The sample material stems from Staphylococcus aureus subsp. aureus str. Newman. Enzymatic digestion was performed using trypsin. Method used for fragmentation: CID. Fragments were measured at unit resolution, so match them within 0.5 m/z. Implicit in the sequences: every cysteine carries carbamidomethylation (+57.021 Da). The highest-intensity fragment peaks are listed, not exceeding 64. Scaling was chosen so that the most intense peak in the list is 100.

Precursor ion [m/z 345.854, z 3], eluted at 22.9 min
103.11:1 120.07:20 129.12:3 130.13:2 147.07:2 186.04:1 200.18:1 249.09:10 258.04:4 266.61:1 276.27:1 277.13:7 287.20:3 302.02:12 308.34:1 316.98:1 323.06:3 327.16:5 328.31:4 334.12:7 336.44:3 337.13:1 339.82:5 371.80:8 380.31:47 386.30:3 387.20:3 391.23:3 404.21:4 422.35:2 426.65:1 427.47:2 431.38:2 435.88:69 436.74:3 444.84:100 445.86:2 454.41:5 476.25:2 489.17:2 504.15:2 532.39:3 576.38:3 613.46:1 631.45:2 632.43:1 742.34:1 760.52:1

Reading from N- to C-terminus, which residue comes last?
K (lysine).

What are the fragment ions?
147.07 [y1 +K]; 404.21 [y3 +QE]; 532.39 [y4 +K]; 380.31 [y6++ +NL]; 444.84 [y7++ +E]; 277.13 [b2 +FE]; 391.23 [b3 +N]; 129.12 [y1-H2O]; 386.30 [y3-H2O]; 435.88 [y7-H2O++]; 249.09 [a2]; 120.07 [F immonium]

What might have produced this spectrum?
FENLKQEK
Confidence: near certain, 99%

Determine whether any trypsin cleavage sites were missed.
The chain stayed uncut after K5, which makes 1.